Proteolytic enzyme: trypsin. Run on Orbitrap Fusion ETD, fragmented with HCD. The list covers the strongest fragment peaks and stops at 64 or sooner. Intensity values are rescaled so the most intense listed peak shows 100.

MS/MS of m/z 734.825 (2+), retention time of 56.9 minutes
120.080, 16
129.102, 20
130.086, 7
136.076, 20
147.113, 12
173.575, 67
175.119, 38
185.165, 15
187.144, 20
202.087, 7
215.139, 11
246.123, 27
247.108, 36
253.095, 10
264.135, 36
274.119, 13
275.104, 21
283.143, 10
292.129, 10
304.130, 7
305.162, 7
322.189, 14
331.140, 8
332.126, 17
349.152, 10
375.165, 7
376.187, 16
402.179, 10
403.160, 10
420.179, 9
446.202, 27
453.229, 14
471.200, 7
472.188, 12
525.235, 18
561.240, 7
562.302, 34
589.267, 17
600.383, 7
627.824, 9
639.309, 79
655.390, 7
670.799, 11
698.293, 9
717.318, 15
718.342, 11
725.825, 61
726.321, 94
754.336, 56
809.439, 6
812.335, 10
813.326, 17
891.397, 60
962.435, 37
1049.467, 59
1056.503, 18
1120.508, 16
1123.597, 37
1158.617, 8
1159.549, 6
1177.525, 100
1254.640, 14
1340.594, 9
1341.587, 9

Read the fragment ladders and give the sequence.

Precursor at m/z 734.825 and 2+, hence neutral mass 1467.635 Da.

From a start of water plus a proton (19.018), the y ions read from the C-terminal end:
y1 175.119: +156.101 = R
y2 322.189: +147.070 = F
y3 453.229: +131.040 = M
y4 639.309: +186.080 = W
y5 754.336: +115.027 = D
y6 891.397: +137.061 = H
y7 962.435: +71.038 = A
y8 1049.467: +87.032 = S
y9 1120.508: +71.041 = A
y10 1177.525: +57.017 = G
y11 1340.594: +163.069 = Y
Intact peptide (MH+) less the final y ion: 128.05 = Q

b series read N-terminus first; origin at a proton (1.007):
b2 292.129: +291.122 = a gap (could be Q + Y, in either order)
b3 349.152: +57.023 = G

So the match is QYGASAHDWMFR, and its mass works out to 1467.635 Da.

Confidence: high, 99%
Interpreted peaks: 120.080 immonium F, 136.076 immonium Y, 175.119 y_1, 253.095 int. HD, 264.135 a_2, 274.119 b_2-H2O, 275.104 b_2-NH3, 292.129 b_2, 305.162 y_2-NH3, 322.189 y_2, 331.140 b_3-H2O, 332.126 b_3-NH3, 349.152 b_3, 402.179 b_4-H2O, 403.160 b_4-NH3, 446.202 y_6++, 453.229 y_3, 525.235 y_8++, 589.267 y_10++, 639.309 y_4, 670.799 y_11++, 698.293 b_7-NH3, 725.825 parent-H2O++, 726.321 parent-NH3++, 754.336 y_5, 812.335 b_8-H2O, 813.326 b_8-NH3, 891.397 y_6, 962.435 y_7, 1049.467 y_8, 1120.508 y_9, 1177.525 y_10, 1340.594 y_11, 1341.587 y_11 isotope